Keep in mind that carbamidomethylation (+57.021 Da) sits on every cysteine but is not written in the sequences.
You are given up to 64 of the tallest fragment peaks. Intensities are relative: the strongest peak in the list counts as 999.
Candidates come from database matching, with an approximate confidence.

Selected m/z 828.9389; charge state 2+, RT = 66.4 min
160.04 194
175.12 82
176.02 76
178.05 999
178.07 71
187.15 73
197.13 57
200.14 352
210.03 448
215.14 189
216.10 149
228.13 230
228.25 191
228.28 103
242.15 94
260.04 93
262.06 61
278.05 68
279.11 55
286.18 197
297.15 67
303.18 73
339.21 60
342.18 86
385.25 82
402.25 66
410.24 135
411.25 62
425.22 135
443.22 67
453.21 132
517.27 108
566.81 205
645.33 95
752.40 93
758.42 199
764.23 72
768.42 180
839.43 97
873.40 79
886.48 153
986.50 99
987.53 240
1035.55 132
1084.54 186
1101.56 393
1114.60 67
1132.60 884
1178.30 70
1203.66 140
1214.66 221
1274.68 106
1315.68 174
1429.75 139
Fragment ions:
  175.12 y1+
  200.14 a2+
  228.13 b2+
  303.18 y2+
  342.18 b3+
  402.25 y3+
  425.22 b4-H2O+
  443.22 b4+
  517.27 y4+
  645.33 y5+
  758.42 y6+
  886.48 y7+
  987.53 y8+
  1084.54 y9-NH3+
  1101.56 y9+
  1214.66 y10+
  1315.68 y11+
  1429.75 y12+
Best match: NLNTLNTQLQDVQR [0.99]
Modifications: none
Calculated mass: 1655.8591 Da
Precursor error: +2.5 ppm
Bond coverage: 12 of 13
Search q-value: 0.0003
Precursor neutral mass: 1655.863 Da
Order not fixed by the main ion series: N1-L2

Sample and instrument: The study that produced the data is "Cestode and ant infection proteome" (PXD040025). The specimen is from Temnothorax nylanderi. Cleaved with trypsin. Note that the data were acquired on Q Exactive HF with HCD fragmentation.